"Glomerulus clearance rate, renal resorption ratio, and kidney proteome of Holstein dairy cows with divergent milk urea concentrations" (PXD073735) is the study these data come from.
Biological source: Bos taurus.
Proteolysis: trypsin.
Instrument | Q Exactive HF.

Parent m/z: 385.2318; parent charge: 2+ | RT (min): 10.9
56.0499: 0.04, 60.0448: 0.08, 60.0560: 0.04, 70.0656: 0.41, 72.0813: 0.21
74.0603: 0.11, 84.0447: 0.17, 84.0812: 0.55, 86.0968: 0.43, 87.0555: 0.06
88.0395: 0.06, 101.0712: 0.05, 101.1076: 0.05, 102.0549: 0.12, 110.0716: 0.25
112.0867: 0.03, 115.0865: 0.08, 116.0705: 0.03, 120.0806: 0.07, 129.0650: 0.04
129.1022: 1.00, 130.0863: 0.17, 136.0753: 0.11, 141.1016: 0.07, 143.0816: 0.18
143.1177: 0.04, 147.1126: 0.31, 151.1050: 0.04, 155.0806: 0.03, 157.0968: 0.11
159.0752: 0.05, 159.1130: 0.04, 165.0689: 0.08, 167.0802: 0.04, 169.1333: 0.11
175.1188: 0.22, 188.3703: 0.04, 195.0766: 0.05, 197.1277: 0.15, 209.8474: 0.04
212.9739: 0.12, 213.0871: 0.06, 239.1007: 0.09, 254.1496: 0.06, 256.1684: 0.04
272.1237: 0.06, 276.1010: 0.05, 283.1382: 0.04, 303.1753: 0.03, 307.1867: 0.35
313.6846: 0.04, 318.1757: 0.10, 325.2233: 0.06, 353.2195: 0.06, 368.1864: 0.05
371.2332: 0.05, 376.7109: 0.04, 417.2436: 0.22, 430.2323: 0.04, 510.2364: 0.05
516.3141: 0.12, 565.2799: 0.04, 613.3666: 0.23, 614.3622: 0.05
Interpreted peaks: y1 +K = 147.1126 | y3 +GN = 318.1757 | y4 +V = 417.2436 | y5 +V = 516.3141 | y6 +P = 613.3666 | y6^2 = 307.1867 | b1 +(+27.99)-K = 157.0968 | b2 +P = 254.1496 | b3 +V = 353.2195 | y1-NH3 = 130.0863 | b6-H2O^2 = 303.1753 | a1 = 129.1022 | a3 = 325.2233 | int(PV-CO) = 169.1333 | int(PV) = 197.1277 | immonium P = 70.0656 | immonium V = 72.0813 | immonium K-NH3 = 84.0812 | immonium N = 87.0555 | immonium K = 101.1076
Rank 1: (+27.99)-KPVVGNK
Estimated confidence: uncertain
Also possible: K(+27.99)PVVGNK (outside chance)
Measured neutral mass: 768.449 Da